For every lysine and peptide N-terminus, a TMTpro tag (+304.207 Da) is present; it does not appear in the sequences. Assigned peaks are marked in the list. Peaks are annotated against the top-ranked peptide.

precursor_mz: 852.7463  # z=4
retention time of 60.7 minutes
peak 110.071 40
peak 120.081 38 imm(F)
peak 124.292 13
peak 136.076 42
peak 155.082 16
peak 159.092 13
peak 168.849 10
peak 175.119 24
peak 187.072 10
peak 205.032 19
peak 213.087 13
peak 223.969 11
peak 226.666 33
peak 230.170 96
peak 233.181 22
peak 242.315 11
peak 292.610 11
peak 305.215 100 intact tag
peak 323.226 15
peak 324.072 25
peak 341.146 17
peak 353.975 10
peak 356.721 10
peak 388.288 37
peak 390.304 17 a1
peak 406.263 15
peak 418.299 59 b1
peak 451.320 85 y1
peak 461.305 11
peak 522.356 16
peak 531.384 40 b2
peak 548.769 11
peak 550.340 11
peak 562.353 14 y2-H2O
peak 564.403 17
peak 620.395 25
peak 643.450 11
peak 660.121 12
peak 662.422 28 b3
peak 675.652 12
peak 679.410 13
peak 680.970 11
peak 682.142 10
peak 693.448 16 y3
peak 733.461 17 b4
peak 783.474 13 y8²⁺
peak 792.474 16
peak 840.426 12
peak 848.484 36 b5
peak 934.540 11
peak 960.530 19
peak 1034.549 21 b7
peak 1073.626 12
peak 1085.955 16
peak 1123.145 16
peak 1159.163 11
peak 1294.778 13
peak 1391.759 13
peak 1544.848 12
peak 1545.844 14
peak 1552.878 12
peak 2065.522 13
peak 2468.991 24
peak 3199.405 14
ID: ILMADADGATKFPDVEKLEK
How sure: high
Close rivals: -
Elemental formula: C129[13C]28H259N27[15N]8O44S | Precursor error: +1.0 ppm | Intensity explained: 35% | Bonds covered: 9 of 19 | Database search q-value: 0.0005 | Taxon: Homo sapiens

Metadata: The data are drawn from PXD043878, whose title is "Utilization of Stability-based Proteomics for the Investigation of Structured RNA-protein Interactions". The sample is from Homo sapiens. Recorded for this sample: strain: LNCaP; material: nuclear lysate. Digest: trypsin. Which instrument and fragmentation? Orbitrap Exploris 480 and HCD.